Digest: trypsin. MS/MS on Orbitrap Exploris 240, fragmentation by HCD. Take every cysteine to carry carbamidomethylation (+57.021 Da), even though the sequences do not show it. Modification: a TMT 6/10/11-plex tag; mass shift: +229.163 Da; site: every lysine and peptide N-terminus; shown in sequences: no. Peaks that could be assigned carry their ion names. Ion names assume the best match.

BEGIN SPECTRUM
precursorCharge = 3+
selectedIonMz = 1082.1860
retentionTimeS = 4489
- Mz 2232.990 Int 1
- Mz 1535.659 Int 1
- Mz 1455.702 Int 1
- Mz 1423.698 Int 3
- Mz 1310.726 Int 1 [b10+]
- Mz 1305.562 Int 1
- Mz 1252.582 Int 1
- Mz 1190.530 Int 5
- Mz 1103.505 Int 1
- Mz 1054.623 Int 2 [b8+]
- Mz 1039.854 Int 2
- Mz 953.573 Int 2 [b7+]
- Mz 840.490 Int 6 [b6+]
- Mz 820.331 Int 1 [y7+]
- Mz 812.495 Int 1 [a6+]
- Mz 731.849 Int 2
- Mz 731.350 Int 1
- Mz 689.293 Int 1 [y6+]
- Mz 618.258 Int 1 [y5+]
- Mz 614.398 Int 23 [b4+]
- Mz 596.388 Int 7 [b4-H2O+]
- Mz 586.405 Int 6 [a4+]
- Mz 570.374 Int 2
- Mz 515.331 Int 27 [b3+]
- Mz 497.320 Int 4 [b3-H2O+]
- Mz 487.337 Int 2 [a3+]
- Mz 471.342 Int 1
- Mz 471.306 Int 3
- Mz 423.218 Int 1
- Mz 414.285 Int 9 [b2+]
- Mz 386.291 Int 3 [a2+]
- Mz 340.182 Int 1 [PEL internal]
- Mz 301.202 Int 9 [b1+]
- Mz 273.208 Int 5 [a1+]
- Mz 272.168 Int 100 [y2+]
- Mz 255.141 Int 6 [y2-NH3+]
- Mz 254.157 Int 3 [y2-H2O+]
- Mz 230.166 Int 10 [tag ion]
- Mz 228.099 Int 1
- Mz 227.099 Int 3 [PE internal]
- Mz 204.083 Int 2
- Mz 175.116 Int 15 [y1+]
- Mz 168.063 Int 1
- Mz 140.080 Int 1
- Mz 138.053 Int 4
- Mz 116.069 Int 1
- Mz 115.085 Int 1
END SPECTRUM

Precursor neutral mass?
3243.536 Da [(m/z − 1.00728) × 3].

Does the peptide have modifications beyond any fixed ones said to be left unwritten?
Yes. The peptide carries the following: oxidation on M11 and oxidation on M17.

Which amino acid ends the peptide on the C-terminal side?
The residue is arginine (R).

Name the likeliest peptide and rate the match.
ALTVPELTQQM[Oxidation]FDSKNM[Oxidation]MAACDPR (highly likely, 90%)

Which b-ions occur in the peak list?
b1, b2, b3, b4, b6, b7, b8 and b10.

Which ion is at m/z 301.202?
Ion b1+ is the peak at m/z 301.202: the first residue (A), charge 1+.